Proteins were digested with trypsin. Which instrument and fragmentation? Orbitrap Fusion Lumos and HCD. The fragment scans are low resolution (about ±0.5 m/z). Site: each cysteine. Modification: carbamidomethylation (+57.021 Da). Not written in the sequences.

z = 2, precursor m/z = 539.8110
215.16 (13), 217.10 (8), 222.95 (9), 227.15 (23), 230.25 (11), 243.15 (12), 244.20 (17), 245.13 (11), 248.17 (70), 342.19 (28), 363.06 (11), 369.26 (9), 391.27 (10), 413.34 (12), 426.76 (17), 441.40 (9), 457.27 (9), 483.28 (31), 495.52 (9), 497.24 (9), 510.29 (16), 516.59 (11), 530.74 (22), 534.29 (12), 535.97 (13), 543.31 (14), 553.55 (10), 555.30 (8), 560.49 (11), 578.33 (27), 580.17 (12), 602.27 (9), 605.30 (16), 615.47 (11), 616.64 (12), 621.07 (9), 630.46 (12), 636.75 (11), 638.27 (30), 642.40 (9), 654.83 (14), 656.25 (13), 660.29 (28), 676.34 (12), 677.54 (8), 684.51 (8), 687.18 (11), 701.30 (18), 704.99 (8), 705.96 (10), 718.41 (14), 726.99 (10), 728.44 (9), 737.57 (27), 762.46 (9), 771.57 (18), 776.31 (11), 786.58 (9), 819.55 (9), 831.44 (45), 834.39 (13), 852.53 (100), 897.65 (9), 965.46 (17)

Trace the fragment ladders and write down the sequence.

Neutral precursor mass: 1077.607 Da, from m/z 539.8110 at charge 2+.

The y series is read from the C-terminus and starts from water plus a proton (19.018):
y2 248.17: +229.15 = a gap that could be D + N, or K/Q + T
y3 363.06: +114.89 = D
y4 510.29: +147.23 = F
y5 638.27: +127.98 = K/Q
y7 852.53: +214.26 = a gap that could be D + V, or L/I + T
y8 965.46: +112.93 = L/I
Spacing between the final y ion and MH+: 113.15 = L/I

The b-ion series, read from the N-terminus, with a start of 1.007 (one proton):
b2 227.15: +226.14 = a gap that could be E + P, or L/I + L/I
b3 342.19: +115.04 = D
b ion 831.44: +489.25 = unidentified residues
From the end of the b ladder to the whole peptide (MH+, less water): 229.16 = a gap that could be D + N, or K/Q + T

Joining the ladders at b 342.19 and y 638.27: 99.16 = V

Putting the steps together: LLDV(K/Q)FD[229.15 Da]. This is not a full sequence. Read L as L or I.

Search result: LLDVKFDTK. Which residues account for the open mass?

TK accounts for the 229.15 gap (calc. 229.143).
Calculated mass 1077.607 Da; observed 1077.607 Da.

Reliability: confident, 99%
Labelled peaks: 248.17: y(2); 363.06: y(3); 510.29: y(4); 638.27: y(5); 369.26: y(6)++; 852.53: y(7); 426.76: y(7)++; 965.46: y(8); 483.28: y(8)++; 227.15: b(2); 342.19: b(3); 831.44: b(7); 834.39: y(7)-H2O; 530.74: parent-H2O++